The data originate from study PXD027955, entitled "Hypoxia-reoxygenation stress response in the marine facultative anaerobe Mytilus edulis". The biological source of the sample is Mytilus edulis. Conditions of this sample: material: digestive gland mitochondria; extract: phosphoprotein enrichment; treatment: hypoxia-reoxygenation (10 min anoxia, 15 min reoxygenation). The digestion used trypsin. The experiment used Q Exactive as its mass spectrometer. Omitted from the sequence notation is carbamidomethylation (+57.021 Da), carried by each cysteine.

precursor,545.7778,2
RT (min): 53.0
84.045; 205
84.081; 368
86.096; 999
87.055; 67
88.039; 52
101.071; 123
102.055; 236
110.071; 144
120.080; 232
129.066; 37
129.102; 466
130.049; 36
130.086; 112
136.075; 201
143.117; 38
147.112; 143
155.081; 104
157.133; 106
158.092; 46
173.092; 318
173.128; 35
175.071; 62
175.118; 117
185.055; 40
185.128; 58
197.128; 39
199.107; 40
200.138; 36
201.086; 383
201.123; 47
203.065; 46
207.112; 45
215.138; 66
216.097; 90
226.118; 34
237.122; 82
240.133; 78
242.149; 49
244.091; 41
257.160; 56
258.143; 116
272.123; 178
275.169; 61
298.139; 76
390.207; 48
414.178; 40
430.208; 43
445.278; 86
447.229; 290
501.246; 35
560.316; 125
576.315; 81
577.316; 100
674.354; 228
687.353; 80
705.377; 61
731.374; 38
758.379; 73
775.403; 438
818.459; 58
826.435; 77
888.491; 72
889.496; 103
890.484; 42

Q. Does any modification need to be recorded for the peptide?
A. No, none.

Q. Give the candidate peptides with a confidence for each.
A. DSITNLGSGAR
Estimated probability: 0.99
Also possible: -

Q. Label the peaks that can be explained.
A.
ion	m/z
Imm-L/I	86.10
Imm-N	87.06
a1	88.04
y1-NH3	158.09
a2	175.07
y1	175.12
b2-H2O	185.06
b2	203.07
internal SGA	216.10
internal LGS-H2O	240.13
internal LGS	258.14
b3-H2O	298.14
y4	390.21
y5-NH3	430.21
y5	447.23
y6	560.32
y7	674.35
y8-NH3	758.38
y8	775.40
y9	888.49